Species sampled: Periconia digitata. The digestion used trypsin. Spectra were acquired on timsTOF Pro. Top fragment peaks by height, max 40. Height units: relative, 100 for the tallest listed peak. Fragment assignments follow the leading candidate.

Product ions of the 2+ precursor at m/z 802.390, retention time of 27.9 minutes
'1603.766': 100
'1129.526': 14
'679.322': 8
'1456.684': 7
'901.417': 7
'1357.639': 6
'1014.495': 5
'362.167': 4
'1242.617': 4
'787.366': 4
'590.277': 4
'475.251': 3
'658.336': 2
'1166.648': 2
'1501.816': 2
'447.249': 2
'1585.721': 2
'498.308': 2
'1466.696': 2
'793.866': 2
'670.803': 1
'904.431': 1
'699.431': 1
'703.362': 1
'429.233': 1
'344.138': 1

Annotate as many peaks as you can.
mz,ion
498.308,y4
658.336,y5 +C[+57.0215]
787.366,y6 +E
901.417,y7 +N
1014.495,y8 +L
1129.526,y9 +D
1242.617,y10 +I
1357.639,y11 +D
679.322,y11^2+
1456.684,y12 +V
362.167,b3 +FVD
475.251,b4 +I
590.277,b5 +D
703.362,b6 +L
670.803,y11-NH3^2+
793.866,precursor-NH3^2+
1603.766,precursor

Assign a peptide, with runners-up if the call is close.
* FVDIDLNEC[+57.0215]HLTK, 99%

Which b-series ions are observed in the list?
b3, b4, b5 and b6.